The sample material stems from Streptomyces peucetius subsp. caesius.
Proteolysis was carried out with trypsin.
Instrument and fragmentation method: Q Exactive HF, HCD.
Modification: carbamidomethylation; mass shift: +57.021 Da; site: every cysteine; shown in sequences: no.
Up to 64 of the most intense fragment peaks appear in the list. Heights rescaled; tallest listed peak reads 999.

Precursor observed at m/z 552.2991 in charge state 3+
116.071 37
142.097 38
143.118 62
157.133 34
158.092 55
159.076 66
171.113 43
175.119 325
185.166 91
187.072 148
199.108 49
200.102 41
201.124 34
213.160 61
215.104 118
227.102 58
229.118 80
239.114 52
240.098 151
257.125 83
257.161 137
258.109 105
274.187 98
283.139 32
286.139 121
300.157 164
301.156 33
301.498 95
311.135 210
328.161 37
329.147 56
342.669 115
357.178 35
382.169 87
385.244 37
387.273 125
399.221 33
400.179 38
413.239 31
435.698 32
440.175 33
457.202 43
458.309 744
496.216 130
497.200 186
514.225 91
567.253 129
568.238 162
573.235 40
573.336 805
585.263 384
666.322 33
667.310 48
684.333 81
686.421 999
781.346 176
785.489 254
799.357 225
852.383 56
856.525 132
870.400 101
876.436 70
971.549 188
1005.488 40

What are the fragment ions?
y6 at 686.421 | y5 at 573.336 | y4 at 458.309 | b6 at 585.263 | y1 at 175.119 | y7 at 785.489 | b8 at 799.357 | b3-NH3 at 311.135 | y9 at 971.549 | b5-NH3 at 497.200 | b8-H2O at 781.346 | internal LDA at 300.157 | b6-NH3 at 568.238 | b2-NH3 at 240.098 | internal AD at 187.072 | y2-NH3 at 257.161 | y8 at 856.525 | b5-H2O at 496.216 | b6-H2O at 567.253 | y3 at 387.273 | internal DAV at 286.139 | internal VD at 215.104 | internal AAD at 258.109 | b9 at 870.400 | y2 at 274.187 | internal VL-CO at 185.166 | b5 at 514.225 | b4-NH3 at 382.169 | b2 at 257.125 | b7 at 684.333 | internal LD at 229.118 | internal AD-CO at 159.076 | internal AV-CO at 143.118 | internal VL at 213.160 | b9-H2O at 852.383 | internal AADA at 329.147 | y1-NH3 at 158.092 | b2-H2O at 239.114 | b7-NH3 at 667.310 | internal AV at 171.113 | internal QA at 200.102 | b3 at 328.161 | internal ADAV at 357.178 | internal LD-CO at 201.124 | b7-H2O at 666.322 | internal DAVL at 399.221 | internal LDAI at 413.239

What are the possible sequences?
QQAADAVDAVLDAIVR - 99%

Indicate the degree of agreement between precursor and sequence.
With a calculated m/z of 552.2968, the error comes to +4.1 ppm.

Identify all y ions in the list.
y1, y2, y3, y4, y5, y6, y7, y8 and y9.

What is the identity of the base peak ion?
You are looking at y6 at m/z 686.421, which corresponds to the last 6 residues (LDAIVR), charge 1+.

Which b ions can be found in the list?
b2, b3, b5, b6, b7, b8 and b9.